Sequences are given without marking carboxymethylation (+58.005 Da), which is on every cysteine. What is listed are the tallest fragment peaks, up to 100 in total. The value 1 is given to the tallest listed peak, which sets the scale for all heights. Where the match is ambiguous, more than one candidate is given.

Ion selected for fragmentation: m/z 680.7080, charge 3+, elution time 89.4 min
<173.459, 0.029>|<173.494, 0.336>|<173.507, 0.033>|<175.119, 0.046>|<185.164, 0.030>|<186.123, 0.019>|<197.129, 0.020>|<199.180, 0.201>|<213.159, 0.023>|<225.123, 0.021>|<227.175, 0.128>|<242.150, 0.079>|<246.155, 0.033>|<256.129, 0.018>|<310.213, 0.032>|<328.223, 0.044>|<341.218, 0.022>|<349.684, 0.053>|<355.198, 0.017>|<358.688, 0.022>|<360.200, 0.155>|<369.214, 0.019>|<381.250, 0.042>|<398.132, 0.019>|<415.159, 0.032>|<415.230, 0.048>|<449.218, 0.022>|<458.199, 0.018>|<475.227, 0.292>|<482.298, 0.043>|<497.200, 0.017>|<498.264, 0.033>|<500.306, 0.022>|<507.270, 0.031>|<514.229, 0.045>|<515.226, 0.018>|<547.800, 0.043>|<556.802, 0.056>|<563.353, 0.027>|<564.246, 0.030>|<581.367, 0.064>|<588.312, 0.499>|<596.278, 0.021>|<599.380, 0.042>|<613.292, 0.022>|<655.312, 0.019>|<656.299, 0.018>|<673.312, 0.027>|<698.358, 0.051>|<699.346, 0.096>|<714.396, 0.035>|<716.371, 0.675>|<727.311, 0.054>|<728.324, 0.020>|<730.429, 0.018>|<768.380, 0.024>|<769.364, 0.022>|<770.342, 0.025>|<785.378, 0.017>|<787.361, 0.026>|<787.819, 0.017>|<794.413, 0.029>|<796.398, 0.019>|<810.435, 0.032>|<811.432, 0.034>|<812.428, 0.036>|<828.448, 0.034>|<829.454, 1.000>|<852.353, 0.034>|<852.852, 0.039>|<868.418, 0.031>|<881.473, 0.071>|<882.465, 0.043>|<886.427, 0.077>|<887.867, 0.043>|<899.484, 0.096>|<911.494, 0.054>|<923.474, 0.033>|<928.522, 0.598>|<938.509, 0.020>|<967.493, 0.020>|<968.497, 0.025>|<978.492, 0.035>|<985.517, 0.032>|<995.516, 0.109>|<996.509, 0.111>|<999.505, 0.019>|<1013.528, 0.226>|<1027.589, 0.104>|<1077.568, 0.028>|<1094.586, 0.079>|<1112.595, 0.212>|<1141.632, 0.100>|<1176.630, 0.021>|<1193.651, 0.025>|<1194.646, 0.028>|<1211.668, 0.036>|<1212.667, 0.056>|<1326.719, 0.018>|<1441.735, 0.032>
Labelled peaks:
175.119 y1+ +R
246.155 y2+ +A
360.200 y3+ +N
475.227 y4+ +D
588.312 y5+ +I
716.371 y6+ +Q
358.688 y6++
829.454 y7+ +L
415.230 y7++
928.522 y8+ +V
1027.589 y9+ +V
1141.632 y10+ +N
1212.667 y11+ +A
1326.719 y12+ +N
1441.735 y13+ +D
227.175 b2+ +IL
328.223 b3+ +T
500.306 b5+ +AT
599.380 b6+ +V
714.396 b7+ +D
828.448 b8+ +N
899.484 b9+ +A
1013.528 b10+ +N
1112.595 b11+ +V
1211.668 b12+ +V
458.199 y4-NH3+
698.358 y6-H2O+
699.346 y6-NH3+
349.684 y6-H2O++
812.428 y7-NH3+
911.494 y8-NH3+
310.213 b3-H2O+
381.250 b4-H2O+
482.298 b5-H2O+
581.367 b6-H2O+
810.435 b8-H2O+
881.473 b9-H2O+
882.465 b9-NH3+
995.516 b10-H2O+
996.509 b10-NH3+
1094.586 b11-H2O+
1193.651 b12-H2O+
1194.646 b12-NH3+
199.180 a2+
185.164 VL-CO internal
213.159 VL internal
242.150 LQ internal
341.218 VLQ internal
415.159 DNAN internal
811.432 b8-H2O+ iso1
Candidate: ILTATVDNANVVLQIDNAR
Confidence in the match: very strong
Alternative assignments: none
Precursor error: +0.5 ppm | Matched intensity: 78% | Bonds covered: 16 of 18 | Residues whose order the peaks leave open: A4-T5

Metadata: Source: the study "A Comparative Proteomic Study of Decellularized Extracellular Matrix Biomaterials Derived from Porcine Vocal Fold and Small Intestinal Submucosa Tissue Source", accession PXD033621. The sample was prepared from Sus scrofa. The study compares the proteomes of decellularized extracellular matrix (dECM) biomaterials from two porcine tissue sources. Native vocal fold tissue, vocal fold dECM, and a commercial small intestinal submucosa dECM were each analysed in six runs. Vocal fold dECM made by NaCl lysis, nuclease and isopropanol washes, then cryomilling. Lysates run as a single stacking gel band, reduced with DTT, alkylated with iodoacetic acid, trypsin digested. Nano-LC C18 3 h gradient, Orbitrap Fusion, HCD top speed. Recorded for this sample: material: vocal fold; treatment: decellularized. Enzyme used for proteolysis: trypsin. Instrument used: Orbitrap Fusion.